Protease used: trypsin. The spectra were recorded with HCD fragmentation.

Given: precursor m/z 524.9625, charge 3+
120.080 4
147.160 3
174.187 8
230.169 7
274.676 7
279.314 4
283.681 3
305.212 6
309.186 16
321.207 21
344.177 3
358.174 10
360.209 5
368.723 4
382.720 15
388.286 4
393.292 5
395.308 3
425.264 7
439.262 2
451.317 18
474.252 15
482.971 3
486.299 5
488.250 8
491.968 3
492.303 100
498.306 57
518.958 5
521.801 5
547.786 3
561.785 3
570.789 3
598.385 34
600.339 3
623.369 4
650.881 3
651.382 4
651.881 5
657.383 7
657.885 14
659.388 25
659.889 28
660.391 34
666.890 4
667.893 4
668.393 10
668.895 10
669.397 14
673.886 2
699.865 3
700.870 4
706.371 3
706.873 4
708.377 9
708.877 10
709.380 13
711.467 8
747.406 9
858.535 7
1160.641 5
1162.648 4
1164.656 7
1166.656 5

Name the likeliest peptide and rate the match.
[+304.2071]-SRS[+79.9663]FIFK[+304.2071], probability 0.90 / [+304.2071]-S[+79.9663]RSFIFK[+304.2071], probability 0.05

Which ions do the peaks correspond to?
immonium F = 120.08 | b2++ = 274.68 | tag ion = 305.21 | b3-H3PO4++ = 309.19 | b3++ = 358.17 | b4-H3PO4++ = 382.72 | b5-H3PO4++ = 439.26 | y1 = 451.32 | b5++ = 488.25 | precursor-H3PO4+++ = 492.30 | precursor-H2O+++ = 518.96 | b6++ = 561.79 | y2 = 598.39 | y3 = 711.47 | y4 = 858.54

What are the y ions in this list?
y1, y2, y3 and y4.

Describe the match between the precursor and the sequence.
Computed m/z 524.9647, giving -4.2 ppm error.

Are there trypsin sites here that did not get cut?
Missed cleavages: 1; C-terminal to R2.

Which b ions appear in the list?
b2, b3, b5 and b6.